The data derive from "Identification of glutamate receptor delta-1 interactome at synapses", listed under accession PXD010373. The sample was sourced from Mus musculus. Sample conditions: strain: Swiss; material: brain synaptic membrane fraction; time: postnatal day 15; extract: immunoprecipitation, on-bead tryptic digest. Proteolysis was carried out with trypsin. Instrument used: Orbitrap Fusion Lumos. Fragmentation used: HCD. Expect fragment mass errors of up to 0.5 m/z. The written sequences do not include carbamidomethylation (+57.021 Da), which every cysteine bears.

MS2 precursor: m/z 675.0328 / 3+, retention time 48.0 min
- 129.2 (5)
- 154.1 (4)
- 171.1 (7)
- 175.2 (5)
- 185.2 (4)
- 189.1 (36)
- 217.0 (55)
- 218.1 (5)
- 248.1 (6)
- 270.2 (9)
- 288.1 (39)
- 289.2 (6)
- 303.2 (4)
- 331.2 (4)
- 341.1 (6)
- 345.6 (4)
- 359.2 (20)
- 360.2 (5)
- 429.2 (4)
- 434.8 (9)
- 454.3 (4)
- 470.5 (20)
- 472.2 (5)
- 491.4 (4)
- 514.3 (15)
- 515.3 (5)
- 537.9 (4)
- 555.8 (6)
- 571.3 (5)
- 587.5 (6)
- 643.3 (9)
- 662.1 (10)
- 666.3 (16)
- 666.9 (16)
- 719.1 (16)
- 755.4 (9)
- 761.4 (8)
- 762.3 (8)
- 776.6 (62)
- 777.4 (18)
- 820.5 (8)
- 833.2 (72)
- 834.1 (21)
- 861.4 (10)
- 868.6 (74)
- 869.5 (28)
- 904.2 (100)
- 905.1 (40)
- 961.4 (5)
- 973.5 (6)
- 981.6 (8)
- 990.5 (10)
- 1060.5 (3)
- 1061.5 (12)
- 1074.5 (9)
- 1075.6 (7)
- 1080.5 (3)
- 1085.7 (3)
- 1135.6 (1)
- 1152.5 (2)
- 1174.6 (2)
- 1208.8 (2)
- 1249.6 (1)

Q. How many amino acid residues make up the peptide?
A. A total of 18 residues.

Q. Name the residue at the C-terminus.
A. The residue is lysine (K).

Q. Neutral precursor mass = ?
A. Computed: 2022.077 Da. Method: (m/z − 1.00728) × 3.

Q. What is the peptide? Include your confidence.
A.
#1 SEAALDDLQVLPKPQDRK | 0.99

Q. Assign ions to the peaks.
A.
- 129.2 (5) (y1-H2O)
- 154.1 (4) (unassigned)
- 171.1 (7) (unassigned)
- 175.2 (5) (unassigned)
- 185.2 (4) (unassigned)
- 189.1 (36) (a2)
- 217.0 (55) (b2)
- 218.1 (5) (unassigned)
- 248.1 (6) (unassigned)
- 270.2 (9) (b3-H2O)
- 288.1 (39) (b3)
- 289.2 (6) (unassigned)
- 303.2 (4) (y2)
- 331.2 (4) (a4)
- 341.1 (6) (b4-H2O)
- 345.6 (4) (unassigned)
- 359.2 (20) (b4)
- 360.2 (5) (b4+i)
- 429.2 (4) (unassigned)
- 434.8 (9) (y7^2)
- 454.3 (4) (b5-H2O)
- 470.5 (20) (unassigned)
- 472.2 (5) (unassigned)
- 491.4 (4) (y8^2)
- 514.3 (15) (unassigned)
- 515.3 (5) (unassigned)
- 537.9 (4) (unassigned)
- 555.8 (6) (unassigned)
- 571.3 (5) (unassigned)
- 587.5 (6) (unassigned)
- 643.3 (9) (y5)
- 662.1 (10) (unassigned)
- 666.3 (16) (unassigned)
- 666.9 (16) (unassigned)
- 719.1 (16) (y12^2)
- 755.4 (9) (unassigned)
- 761.4 (8) (unassigned)
- 762.3 (8) (unassigned)
- 776.6 (62) (y13^2)
- 777.4 (18) (unassigned)
- 820.5 (8) (unassigned)
- 833.2 (72) (y14^2)
- 834.1 (21) (unassigned)
- 861.4 (10) (b16^2)
- 868.6 (74) (y7 or y15^2)
- 869.5 (28) (unassigned)
- 904.2 (100) (y16^2)
- 905.1 (40) (unassigned)
- 961.4 (5) (unassigned)
- 973.5 (6) (unassigned)
- 981.6 (8) (y8)
- 990.5 (10) (unassigned)
- 1060.5 (3) (unassigned)
- 1061.5 (12) (unassigned)
- 1074.5 (9) (unassigned)
- 1075.6 (7) (unassigned)
- 1080.5 (3) (y9)
- 1085.7 (3) (unassigned)
- 1135.6 (1) (unassigned)
- 1152.5 (2) (unassigned)
- 1174.6 (2) (unassigned)
- 1208.8 (2) (y10)
- 1249.6 (1) (unassigned)